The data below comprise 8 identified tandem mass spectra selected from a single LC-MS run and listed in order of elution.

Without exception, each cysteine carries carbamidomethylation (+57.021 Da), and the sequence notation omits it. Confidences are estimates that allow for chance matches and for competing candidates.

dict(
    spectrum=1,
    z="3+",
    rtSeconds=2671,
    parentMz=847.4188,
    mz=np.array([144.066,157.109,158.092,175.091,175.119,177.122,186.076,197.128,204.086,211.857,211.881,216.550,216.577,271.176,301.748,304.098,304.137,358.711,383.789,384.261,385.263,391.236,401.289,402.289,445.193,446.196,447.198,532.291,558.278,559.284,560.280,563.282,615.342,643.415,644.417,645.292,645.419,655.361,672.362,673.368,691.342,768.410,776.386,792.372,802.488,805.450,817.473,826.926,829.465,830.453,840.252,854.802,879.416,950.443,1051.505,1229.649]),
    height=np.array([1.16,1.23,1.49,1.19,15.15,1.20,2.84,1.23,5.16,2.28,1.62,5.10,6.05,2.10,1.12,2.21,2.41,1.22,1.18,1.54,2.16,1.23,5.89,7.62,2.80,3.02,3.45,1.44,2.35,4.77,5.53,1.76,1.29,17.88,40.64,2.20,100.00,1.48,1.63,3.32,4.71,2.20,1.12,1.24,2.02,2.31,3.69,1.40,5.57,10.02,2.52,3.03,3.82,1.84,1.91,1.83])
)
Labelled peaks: 175.119 [y1 +R] | 563.282 [y5] | 691.342 [y7 +GA] | 792.372 [y8 +T] | 879.416 [y9 +S] | 950.443 [y10 +A] | 1051.505 [y11 +T] | 768.410 [b8] | 1229.649 [b13] | 615.342 [b13^2] | 157.109 [y1-18] | 158.092 [y1-17]
Possible peptides:
1. ELGSGPARPPPVAMETASTGASDVSR	fairly high, 90%
Bonds covered: 9 of 25; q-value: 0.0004; Stretches of unproven order: E1-R8, P9-A13, M14-E15, G20-A21, S22-S25

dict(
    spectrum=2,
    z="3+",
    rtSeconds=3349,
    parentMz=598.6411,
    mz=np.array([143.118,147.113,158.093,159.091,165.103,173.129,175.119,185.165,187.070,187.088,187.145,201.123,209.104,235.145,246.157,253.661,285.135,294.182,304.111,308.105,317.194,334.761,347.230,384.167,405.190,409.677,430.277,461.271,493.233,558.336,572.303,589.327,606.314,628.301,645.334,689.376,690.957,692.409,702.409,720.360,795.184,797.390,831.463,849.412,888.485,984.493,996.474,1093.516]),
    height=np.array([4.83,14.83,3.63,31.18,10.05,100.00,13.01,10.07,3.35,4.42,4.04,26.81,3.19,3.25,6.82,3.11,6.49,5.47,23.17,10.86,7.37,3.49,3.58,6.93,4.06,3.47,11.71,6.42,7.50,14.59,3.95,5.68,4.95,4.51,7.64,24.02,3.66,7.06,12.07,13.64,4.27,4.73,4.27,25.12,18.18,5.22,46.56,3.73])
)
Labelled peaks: 147.113 [y1 +K] | 347.230 [y3 +SI] | 461.271 [y4 +N] | 589.327 [y5 +Q] | 702.409 [y6 +L] | 831.463 [y7 +E] | 888.485 [y8 +G] | 285.135 [b2 +HF] | 493.233 [b4 +HA] | 606.314 [b5 +L] | 720.360 [b7 +GG] | 572.303 [y5-17] | 645.334 [b6-18] | 159.091 [imm W]
Possible peptides:
1. HFHALGGWGELQNSIK	high, 99%
Bonds covered: 11 of 15; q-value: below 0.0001; Stretches of unproven order: H1-F2, H3-A4, S14-I15
Probably mixed in: TVFCMQLAAR, charge 2, m/z 598.80; its peaks: 175.119 [y1] | 201.123 [b2] | 246.157 [y2] | 317.194 [y3] | 430.277 [y4] | 558.336 [y5] | 689.376 [y6] | 849.412 [y7] | 996.474 [y8]

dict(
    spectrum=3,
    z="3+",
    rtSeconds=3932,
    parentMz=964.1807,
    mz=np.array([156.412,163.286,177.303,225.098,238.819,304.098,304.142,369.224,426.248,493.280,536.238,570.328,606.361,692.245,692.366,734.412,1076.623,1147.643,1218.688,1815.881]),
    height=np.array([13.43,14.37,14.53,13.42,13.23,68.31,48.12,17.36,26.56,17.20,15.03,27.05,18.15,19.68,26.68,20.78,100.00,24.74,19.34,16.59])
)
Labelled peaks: 369.224 [y3 +PPR] | 426.248 [y4 +G] | 1076.623 [y11] | 1147.643 [y12 +A] | 1218.688 [y13 +A] | 493.280 [b4] | 606.361 [b5 +L] | 734.412 [b7 +GA]
Possible peptides:
1. HELLLGAAGSGPGAGQQQAAPGALLQAGPPR	fairly high, 90%
Bonds covered: 8 of 30; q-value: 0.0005; Stretches of unproven order: H1-L4, G6-A7, A8-Q18, P21-A27, P29-R31

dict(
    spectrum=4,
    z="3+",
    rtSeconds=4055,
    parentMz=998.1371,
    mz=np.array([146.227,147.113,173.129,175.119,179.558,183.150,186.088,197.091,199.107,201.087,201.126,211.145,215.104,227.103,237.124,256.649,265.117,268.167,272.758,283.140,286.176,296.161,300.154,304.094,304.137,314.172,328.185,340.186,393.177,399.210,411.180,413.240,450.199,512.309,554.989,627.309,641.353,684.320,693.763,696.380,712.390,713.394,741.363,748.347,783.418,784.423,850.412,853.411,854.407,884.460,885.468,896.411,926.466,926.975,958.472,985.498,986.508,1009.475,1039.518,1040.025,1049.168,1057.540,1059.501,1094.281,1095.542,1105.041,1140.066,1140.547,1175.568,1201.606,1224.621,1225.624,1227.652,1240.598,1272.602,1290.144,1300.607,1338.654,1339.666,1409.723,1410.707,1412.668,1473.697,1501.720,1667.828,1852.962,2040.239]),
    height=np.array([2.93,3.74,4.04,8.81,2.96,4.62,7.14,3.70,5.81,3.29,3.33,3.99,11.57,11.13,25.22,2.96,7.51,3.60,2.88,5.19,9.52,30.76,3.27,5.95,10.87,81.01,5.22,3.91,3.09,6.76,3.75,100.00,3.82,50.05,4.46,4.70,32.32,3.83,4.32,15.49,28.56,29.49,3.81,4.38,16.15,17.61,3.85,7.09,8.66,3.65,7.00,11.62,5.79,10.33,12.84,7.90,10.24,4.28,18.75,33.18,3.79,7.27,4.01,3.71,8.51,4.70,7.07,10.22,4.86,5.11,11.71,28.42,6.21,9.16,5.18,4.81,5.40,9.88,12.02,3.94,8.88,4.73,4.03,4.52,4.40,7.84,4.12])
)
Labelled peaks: 147.113 [y1 +K] | 748.347 [y6] | 958.472 [y8 +PI] | 1057.540 [y9 +V] | 1201.606 [y11 +SG] | 1338.654 [y12 +H] | 1501.720 [y13 +Y] | 1059.501 [y18^2] | 1300.607 [y23^2] | 265.117 [b2 +TY] | 393.177 [b3 +Q] | 450.199 [b4 +G] | 896.411 [b15^2] | 1473.697 [b13-18] | 237.124 [a2] | 1339.666 [y12 13C]
Possible peptides:
1. TYQGPQSLEEVCVYHSGVPIFHEGMK	fairly high, 90%
Bonds covered: 11 of 25; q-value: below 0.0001; Stretches of unproven order: T1-Y2, P5-L8, E9-V13, S16-G17, P19-I20, F21-M25

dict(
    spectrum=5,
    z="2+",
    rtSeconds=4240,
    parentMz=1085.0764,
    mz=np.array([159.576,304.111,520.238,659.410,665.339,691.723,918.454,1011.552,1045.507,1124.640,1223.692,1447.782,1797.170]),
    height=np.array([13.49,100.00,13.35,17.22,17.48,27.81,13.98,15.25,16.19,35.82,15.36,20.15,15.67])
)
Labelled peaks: 659.410 [y6] | 1011.552 [y9 +SQH] | 1124.640 [y10 +I] | 1223.692 [y11 +V] | 1447.782 [y13 +SH] | 1045.507 [b9]
Possible peptides:
1. FENAFLSHVISQHQALLSK	fairly high, 90%
Bonds covered: 5 of 18; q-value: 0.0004; Stretches of unproven order: F1-L6, S7-H8, S11-H13, Q14-K19

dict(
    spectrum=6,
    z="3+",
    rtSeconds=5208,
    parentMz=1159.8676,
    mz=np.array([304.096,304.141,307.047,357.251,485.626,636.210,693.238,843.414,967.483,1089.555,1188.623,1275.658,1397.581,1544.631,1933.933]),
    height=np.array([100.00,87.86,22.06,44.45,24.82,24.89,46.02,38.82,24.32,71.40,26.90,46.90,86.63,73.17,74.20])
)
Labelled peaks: 357.251 [y3 +PLK] | 843.414 [y7] | 1089.555 [y9 +FV] | 1188.623 [y10 +V] | 1275.658 [y11 +S] | 1933.933 [y18] | 967.483 [y18^2] | 636.210 [b5] | 693.238 [b6 +G] | 1397.581 [b12] | 1544.631 [b13 +F]
Possible peptides:
1. MHHDDGLEDSLFFPSGTTNTSVFVEQNDPLK	fairly high, 90%
Bonds covered: 9 of 30; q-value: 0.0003; Stretches of unproven order: M1-D5, L7-F12, P14-T20, F23-V24, E25-D28, P29-K31

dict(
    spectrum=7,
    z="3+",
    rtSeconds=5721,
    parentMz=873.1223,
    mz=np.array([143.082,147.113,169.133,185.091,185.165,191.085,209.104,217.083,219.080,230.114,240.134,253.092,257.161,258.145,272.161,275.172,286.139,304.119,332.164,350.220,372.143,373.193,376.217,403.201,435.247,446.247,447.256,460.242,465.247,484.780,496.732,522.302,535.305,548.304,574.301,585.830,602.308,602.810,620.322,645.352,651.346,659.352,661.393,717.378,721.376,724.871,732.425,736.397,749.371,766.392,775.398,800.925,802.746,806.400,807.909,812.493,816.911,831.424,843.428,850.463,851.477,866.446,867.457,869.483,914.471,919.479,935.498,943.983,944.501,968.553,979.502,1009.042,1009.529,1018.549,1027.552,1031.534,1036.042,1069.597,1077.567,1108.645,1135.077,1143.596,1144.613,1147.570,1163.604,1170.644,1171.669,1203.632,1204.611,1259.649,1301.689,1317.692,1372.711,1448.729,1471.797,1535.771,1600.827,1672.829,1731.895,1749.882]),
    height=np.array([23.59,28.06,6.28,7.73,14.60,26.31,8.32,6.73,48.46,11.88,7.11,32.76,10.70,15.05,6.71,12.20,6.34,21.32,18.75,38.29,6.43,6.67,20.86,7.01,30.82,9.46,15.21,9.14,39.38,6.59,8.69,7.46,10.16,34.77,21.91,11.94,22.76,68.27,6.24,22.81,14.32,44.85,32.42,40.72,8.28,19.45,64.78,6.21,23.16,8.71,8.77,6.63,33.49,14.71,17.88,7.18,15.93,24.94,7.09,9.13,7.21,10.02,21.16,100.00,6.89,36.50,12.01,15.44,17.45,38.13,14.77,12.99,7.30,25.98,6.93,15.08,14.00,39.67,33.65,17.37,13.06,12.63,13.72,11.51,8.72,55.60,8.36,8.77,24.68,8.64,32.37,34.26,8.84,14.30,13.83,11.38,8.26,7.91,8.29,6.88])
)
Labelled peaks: 147.113 [y1 +K] | 620.322 [y6] | 717.378 [y7 +P] | 831.424 [y8 +N] | 944.501 [y9 +L] | 1031.534 [y10 +S] | 1144.613 [y11 +L] | 1259.649 [y12 +D] | 1372.711 [y13 +L] | 1535.771 [y14 +Y] | 1672.829 [y15 +H] | 1143.596 [y22^2] | 219.080 [b2 +SM] | 332.164 [b3 +I] | 403.201 [b4 +A] | 258.145 [y5-18^2] | 602.308 [y6-18] | 1135.077 [y22-17^2] | 191.085 [a2] | 867.457 [parent-17^3]
Possible peptides:
1. SMIASAAITVHYLDLSLNPSGEVTK	high, 99%
Bonds covered: 14 of 24; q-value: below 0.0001; Stretches of unproven order: S1-M2, S5-V10, S20-T24

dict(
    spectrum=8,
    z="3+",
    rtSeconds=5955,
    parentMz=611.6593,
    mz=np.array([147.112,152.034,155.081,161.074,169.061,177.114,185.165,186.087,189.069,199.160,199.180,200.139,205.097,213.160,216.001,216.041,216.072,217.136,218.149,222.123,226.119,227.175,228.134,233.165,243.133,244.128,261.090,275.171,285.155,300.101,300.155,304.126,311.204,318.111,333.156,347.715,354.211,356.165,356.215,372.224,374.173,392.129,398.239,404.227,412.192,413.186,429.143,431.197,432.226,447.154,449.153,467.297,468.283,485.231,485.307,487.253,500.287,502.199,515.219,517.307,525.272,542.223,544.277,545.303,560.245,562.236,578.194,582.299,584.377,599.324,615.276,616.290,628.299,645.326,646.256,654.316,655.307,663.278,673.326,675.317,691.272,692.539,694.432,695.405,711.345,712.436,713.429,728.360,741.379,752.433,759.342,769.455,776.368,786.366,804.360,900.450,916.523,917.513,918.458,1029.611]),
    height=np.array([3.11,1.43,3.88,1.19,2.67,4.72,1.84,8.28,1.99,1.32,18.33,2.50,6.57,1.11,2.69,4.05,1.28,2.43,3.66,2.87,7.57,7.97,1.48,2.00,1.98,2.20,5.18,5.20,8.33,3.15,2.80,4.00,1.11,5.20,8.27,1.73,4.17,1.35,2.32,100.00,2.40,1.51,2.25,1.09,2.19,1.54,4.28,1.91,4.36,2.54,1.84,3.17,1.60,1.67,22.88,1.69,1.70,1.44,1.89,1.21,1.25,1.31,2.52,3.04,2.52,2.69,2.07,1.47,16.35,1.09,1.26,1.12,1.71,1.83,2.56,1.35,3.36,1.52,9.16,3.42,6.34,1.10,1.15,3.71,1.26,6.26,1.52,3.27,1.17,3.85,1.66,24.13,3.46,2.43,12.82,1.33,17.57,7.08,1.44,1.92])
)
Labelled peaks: 147.112 [y1 +K] | 218.149 [y2 +A] | 275.171 [y3 +G] | 372.224 [y4 +P] | 485.307 [y5 +I] | 584.377 [y6 +V] | 712.436 [y7 +Q] | 769.455 [y8 +G] | 916.523 [y9 +F] | 1029.611 [y10 +I] | 227.175 [b2 +LL] | 356.215 [b3 +E] | 544.277 [b5 +GM] | 673.326 [b6 +E] | 804.360 [b7 +M] | 200.139 [y2-18] | 354.211 [y4-18] | 468.283 [y5-17] | 695.405 [y7-17] | 752.433 [y8-17] | 655.307 [b6-18] | 199.180 [a2] | 645.326 [a6] | 776.368 [a7] | 155.081 [int. PG] | 161.074 [int. GM-28] | 185.165 [int. VI-28] | 186.087 [int. GQ] | 189.069 [int. GM] | 205.097 [int. FG] | 213.160 [int. VI] | 226.119 [int. PGA] | 228.134 [int. QV] | 243.133 [int. LE] | 261.090 [int. ME] | 285.155 [int. GQV] | 300.101 [int. EGM-18] | 300.155 [int. LEG] | 318.111 [int. EGM] | 333.156 [int. FGQ] | 356.165 [int. EMI-18] | 374.173 [int. EMI] | 392.129 [int. MEM] | 398.239 [int. GQVI] | 431.197 [int. LEGM] | 432.226 [int. FGQV] | 447.154 [int. EGME] | 449.153 [int. GMEM]
Possible peptides:
1. LLEGMEMIFGQVIPGAK	high, 99%
Bonds covered: 14 of 16; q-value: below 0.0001; Stretches of unproven order: G4-M5

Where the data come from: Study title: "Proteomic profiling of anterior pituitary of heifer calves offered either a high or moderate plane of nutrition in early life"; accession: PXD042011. The material is from Bos taurus. The study asks how an enhanced plane of nutrition in early life affects the anterior pituitary proteome of heifer calves. Calves were fed a high or moderate plane of nutrition from 3 to 21 weeks of age. Anterior pituitary tissue was then harvested for label-free proteomics. Conditions of this sample: material: anterior pituitary; treatment: high plane of nutrition; time: 21 weeks of age. The digestion used trypsin. Peptides were fragmented with HCD and the spectra were recorded on Q Exactive HF.